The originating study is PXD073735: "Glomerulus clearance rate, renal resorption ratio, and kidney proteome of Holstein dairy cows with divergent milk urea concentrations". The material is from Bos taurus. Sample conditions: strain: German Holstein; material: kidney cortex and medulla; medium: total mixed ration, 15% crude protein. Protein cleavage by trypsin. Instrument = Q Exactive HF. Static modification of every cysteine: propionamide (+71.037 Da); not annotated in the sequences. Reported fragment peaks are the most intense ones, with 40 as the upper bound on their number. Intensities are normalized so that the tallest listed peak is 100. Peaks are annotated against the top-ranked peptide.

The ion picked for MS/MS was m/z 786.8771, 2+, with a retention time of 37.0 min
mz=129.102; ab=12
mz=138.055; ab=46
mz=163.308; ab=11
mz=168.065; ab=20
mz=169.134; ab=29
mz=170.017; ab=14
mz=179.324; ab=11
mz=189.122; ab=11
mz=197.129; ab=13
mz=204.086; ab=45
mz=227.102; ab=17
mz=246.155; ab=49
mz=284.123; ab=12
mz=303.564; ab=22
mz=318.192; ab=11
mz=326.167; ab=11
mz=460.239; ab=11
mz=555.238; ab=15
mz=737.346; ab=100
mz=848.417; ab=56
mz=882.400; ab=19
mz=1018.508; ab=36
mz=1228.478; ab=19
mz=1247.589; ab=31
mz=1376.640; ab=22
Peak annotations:
m/z 246.155: y2 +AR
m/z 848.417: y8
m/z 1018.508: y10 +GI
m/z 1247.589: y13 +GGD
m/z 1376.640: y14 +E
m/z 737.346: y15++ +P
m/z 197.129: b2 +VP
m/z 326.167: b3 +E
m/z 555.238: b6 +GGD
m/z 169.134: a2
m/z 227.102: internal PE
m/z 284.123: internal PEG
Proposed sequence: VPEGGDGISATEVDAR [good, 90%]
Formula: C64H105N19O27
Theoretical neutral mass: 1571.7427 Da
Backbone bonds with an ion: 6 of 15
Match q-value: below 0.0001
Source protein: Microtubule actin crosslinking factor 1 (MACF1, A0AAA9T0L5)
Organism: Bos taurus
Order not shown by the fragments: G4-D6, G7-I8, S9-D14, A15-R16